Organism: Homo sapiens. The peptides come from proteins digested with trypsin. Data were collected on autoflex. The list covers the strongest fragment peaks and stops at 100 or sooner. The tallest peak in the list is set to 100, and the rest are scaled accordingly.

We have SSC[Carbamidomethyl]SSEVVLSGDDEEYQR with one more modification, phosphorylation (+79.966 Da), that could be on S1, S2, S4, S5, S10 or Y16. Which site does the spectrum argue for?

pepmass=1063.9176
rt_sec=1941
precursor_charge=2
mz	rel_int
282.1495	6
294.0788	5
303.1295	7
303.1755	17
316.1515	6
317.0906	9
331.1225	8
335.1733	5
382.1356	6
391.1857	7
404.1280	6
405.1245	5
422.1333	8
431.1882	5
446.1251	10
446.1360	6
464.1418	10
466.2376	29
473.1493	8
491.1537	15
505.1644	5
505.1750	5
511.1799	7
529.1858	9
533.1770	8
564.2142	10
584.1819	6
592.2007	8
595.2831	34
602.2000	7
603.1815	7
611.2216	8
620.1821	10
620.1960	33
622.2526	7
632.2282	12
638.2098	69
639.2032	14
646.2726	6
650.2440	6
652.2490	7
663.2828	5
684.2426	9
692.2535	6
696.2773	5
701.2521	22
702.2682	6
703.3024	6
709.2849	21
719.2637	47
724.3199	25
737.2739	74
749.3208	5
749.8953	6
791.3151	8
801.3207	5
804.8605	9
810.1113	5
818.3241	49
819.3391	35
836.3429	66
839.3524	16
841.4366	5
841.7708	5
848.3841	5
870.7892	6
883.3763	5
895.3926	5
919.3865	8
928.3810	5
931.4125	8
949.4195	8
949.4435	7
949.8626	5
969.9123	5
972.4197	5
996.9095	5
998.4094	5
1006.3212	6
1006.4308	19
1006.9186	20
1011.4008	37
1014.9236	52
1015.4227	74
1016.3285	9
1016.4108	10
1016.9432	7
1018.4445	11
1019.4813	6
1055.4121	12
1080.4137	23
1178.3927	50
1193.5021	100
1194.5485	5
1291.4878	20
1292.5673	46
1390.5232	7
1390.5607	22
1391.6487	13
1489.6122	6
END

The modification must be on S10, not on S5, to fit b6 at 638.2098, b7 at 737.2739 and b8 at 836.3429. A fit to b6 at 638.2098, b7 at 737.2739 and b8 at 836.3429 is obtained with S10 and not with S4. The assignment to S10 agrees with y3 at 466.2376, y4 at 595.2831 and y5 at 724.3199, while the assignment to Y16 does not. The modification lies on S10, hence SSC[Carbamidomethyl]SSEVVLS[Phospho]GDDEEYQR.

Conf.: secure
Ions assigned:
303.1755	y2
316.1515	internal-SEV
317.0906	b3-H2O
404.1280	b4-H2O
422.1333	b4
464.1418	internal-C[Carbamidomethyl]SSE
466.2376	y3
491.1537	b5-H2O
595.2831	y4
620.1960	b6-H2O
638.2098	b6
709.2849	a7
719.2637	b7-H2O
724.3199	y5
737.2739	b7
801.3207	y13-NH3²⁺
818.3241	b8-H2O
836.3429	b8
839.3524	y6
931.4125	b9-H2O
949.4195	b9
1011.4008	y8
1014.9236	prec-H3PO4²⁺
1015.4227	prec-H3PO4²⁺ isotope
1018.4445	b10-H3PO4
1055.4121	prec-NH3²⁺
1080.4137	y9-H3PO4
1178.3927	y9
1193.5021	y10-H3PO4
1291.4878	y10
1292.5673	y11-H3PO4
1390.5607	y11
1391.6487	y12-H3PO4
1489.6122	y12